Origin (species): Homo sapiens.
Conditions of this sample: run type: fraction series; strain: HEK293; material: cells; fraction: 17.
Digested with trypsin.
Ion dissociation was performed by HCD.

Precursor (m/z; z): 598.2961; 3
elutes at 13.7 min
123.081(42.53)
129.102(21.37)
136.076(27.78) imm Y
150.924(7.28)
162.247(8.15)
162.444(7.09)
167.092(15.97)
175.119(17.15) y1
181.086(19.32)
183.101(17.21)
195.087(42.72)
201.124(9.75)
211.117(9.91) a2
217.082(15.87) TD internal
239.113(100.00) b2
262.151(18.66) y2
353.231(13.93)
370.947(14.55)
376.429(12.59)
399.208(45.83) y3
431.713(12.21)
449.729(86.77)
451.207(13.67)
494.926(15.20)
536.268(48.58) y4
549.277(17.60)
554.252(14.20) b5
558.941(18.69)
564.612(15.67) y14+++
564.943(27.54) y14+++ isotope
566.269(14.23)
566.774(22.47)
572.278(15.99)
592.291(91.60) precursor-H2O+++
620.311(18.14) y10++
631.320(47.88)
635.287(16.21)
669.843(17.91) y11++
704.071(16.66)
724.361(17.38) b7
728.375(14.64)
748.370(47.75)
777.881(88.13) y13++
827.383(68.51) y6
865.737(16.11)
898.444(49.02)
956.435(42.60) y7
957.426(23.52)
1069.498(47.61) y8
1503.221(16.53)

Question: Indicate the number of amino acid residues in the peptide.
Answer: It contains 15 residues.

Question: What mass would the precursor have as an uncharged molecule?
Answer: 1791.866 Da. Working: subtract the proton mass 1.00728 from the m/z, then multiply by 3.

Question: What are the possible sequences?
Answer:
- THTDVGLLEYQHHSR, near certain, 99%